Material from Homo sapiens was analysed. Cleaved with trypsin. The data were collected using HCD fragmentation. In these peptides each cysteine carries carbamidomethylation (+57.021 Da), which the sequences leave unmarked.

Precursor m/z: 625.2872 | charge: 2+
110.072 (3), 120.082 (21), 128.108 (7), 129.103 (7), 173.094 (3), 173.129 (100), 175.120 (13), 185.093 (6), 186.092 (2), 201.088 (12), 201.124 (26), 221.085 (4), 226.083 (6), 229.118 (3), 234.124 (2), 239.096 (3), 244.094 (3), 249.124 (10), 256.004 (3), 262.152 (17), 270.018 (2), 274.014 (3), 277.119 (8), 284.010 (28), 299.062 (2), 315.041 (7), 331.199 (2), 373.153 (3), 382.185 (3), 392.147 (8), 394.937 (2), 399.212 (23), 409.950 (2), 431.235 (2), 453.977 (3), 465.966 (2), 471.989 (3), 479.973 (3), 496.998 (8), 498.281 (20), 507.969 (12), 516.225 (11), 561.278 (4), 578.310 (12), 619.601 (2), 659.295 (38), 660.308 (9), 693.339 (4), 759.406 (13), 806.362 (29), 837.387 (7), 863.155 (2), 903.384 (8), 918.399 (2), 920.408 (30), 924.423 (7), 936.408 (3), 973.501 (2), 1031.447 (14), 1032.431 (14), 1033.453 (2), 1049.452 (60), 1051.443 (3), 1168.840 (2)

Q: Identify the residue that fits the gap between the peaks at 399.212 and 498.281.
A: The spacing comes out at 99.069. That corresponds to valine (V), residue mass 99.068.

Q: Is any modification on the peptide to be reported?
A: Yes, the following: deamidation on N4.

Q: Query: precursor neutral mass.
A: Neutral mass = 2 × (m/z − 1.00728) = 1248.560 Da.

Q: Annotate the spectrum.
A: {"110.072": "Imm-H", "120.082": "Imm-F", "173.129": "a2", "175.120": "y1", "201.124": "b2", "229.118": "internal VE", "262.152": "y2", "382.185": "y3-NH3", "392.147": "internal EN[Deamidated]F", "399.212": "y3", "498.281": "y4", "516.225": "y8-H2O²⁺", "903.384": "y7-NH3", "920.408": "y7", "1031.447": "y8-H2O", "1032.431": "y8-NH3", "1049.452": "y8"}

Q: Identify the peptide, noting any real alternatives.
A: TVEN[Deamidated]FCVHSR
P(correct): 99%
Runners-up: none found